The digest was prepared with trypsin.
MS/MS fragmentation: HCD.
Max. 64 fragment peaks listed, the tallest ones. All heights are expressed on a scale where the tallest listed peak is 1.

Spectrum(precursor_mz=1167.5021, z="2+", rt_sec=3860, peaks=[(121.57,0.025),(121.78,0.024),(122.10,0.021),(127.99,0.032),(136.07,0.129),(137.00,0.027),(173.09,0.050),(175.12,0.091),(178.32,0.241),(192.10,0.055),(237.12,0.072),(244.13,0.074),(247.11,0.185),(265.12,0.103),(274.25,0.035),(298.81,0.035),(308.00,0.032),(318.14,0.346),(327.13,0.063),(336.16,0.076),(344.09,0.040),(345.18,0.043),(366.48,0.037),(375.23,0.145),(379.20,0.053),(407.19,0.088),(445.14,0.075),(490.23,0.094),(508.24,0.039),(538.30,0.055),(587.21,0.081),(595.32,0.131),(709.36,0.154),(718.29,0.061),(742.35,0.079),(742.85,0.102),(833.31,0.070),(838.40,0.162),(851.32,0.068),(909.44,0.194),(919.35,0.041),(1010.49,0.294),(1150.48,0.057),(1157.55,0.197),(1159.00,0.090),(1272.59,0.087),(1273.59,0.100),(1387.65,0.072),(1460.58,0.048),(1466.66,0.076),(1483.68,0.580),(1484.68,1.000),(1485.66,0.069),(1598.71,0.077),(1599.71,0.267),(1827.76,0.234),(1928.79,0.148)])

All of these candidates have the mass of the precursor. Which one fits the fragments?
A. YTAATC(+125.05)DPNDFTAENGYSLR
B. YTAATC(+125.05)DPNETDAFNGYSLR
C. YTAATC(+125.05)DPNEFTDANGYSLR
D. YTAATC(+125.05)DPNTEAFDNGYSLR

A, which is YTAATC(+125.05)DPNDFTAENGYSLR.

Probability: 0.99
Fragment ions:
| m/z | ion |
|---|---|
| 136.07 | immonium Y |
| 173.09 | int. TA |
| 175.12 | y(1) |
| 237.12 | a(2) |
| 244.13 | int. TAA |
| 247.11 | b(2)-H2O |
| 265.12 | b(2) |
| 318.14 | b(3)-H2O |
| 327.13 | int. DPN |
| 336.16 | b(3) |
| 344.09 | int. C(+125.05)D |
| 345.18 | int. TAAT |
| 375.23 | y(3) |
| 379.20 | a(4) |
| 407.19 | b(4) |
| 490.23 | b(5)-H2O |
| 508.24 | b(5) |
| 538.30 | y(4) |
| 595.32 | y(5) |
| 709.36 | y(6) |
| 718.29 | b(6)-H2O |
| 742.35 | y(13)²⁺ |
| 742.85 | y(13)²⁺+i |
| 833.31 | b(7)-H2O |
| 838.40 | y(7) |
| 851.32 | b(7) |
| 909.44 | y(8) |
| 1010.49 | y(9) |
| 1157.55 | y(10) |
| 1159.00 | p-NH3²⁺ |
| 1272.59 | y(11) |
| 1273.59 | y(11)+i |
| 1466.66 | y(13)-NH3 |
| 1483.68 | y(13) |
| 1484.68 | y(13)+i |
| 1598.71 | y(14) |